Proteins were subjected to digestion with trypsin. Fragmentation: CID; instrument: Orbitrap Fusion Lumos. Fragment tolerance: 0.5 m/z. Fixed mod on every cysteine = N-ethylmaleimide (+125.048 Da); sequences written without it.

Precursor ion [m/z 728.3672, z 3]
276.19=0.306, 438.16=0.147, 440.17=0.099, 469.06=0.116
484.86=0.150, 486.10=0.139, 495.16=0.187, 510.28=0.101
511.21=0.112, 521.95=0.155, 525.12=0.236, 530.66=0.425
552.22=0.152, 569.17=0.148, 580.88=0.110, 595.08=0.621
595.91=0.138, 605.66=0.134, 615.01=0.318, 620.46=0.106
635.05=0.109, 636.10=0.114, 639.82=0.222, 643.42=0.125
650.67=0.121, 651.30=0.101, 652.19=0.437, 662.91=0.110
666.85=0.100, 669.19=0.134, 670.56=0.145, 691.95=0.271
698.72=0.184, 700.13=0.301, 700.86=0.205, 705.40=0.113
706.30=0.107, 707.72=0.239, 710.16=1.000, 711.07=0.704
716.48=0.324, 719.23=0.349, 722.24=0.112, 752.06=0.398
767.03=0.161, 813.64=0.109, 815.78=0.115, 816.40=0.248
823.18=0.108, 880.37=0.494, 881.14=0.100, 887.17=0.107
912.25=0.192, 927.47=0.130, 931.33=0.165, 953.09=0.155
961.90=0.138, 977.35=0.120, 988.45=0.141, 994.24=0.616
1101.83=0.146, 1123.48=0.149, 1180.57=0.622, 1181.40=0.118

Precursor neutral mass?
With 1.00728 as the proton mass, (m/z − 1.00728) × 3 = 2182.080 Da.

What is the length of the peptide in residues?
A total of 19 residues.

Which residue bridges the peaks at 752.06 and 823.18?
Taking the difference yields 71.12, in agreement with alanine (A), residue mass 71.04.

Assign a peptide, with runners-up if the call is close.
- LFVHHIQNAENGATVEFEK, 0.99

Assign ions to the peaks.
276.19 y2 | 438.16 b7++ | 495.16 b8++ | 530.66 b9++ | 552.22 y4 | 595.08 b10++ | 643.42 b11-H2O++ | 651.30 y5 | 652.19 b11++ | 716.48 b13++ | 719.23 y13++ | 752.06 y6 | 816.40 b15++ | 823.18 y7 | 880.37 y8 | 912.25 y16++ | 961.90 y17++ | 994.24 y9 | 1123.48 y10

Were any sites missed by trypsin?
No missed sites.

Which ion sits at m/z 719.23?
The peak at m/z 719.23 comes from y13++, that is, the last 13 residues (QNAENGATVEFEK), charge 2+.